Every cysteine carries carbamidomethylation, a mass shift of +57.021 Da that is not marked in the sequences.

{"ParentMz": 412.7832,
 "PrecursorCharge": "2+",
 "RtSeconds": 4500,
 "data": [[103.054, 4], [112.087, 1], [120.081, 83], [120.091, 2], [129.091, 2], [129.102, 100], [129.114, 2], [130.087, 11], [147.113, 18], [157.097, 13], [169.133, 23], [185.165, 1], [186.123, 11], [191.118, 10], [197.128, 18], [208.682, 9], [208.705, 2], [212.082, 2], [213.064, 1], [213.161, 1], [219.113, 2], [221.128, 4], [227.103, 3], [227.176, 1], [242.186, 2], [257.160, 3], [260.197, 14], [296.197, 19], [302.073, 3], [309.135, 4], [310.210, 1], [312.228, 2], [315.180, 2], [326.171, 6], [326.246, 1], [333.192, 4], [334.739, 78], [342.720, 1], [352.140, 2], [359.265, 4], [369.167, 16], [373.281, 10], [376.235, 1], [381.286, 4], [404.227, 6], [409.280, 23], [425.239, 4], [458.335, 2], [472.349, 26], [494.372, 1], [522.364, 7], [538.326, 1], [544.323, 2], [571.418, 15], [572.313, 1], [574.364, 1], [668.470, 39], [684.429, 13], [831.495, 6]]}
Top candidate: GVPVVLLK
Assignment confidence: secure, 99%
Competing matches: none close
Calculated monoisotopic mass: 823.5531 Da | Mass error: -1.5 ppm | Matched intensity: 65% | Protein match: Fructosamine deglycase (BSQ49_12370, A0A3Q8CB36) | Protein positions: 246-253 | Species: Liquorilactobacillus hordei | Precursor neutral mass: 823.552 Da
Assigned peaks: 147.11 = y1; 260.20 = y2; 373.28 = y3; 472.35 = y4; 571.42 = y5; 668.47 = y6; 334.74 = y6^2; 157.10 = b2; 130.09 = y1-17; 242.19 = y2-18; 129.10 = a2; 169.13 = internal-VP-28; 185.17 = internal-VL-28; 197.13 = internal-VP; 213.16 = internal-VL; 227.18 = internal-LL; 296.20 = internal-VPV; 312.23 = internal-VVL; 326.25 = internal-VLL; 409.28 = internal-PVVL; 522.36 = internal-PVVLL

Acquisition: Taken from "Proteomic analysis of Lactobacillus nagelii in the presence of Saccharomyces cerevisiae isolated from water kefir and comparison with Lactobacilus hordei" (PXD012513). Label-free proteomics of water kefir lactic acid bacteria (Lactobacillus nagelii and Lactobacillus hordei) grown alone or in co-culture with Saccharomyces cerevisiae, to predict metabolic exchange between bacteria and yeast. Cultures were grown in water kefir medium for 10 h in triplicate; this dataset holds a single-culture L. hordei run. The sample: organism: Liquorilactobacillus hordei; strain: TMW 1.1822; material: whole culture cells; treatment: none (single culture); time: 10 hour; medium: water kefir medium. Digestion of the proteins employed trypsin. Run on Q Exactive HF, fragmented with HCD.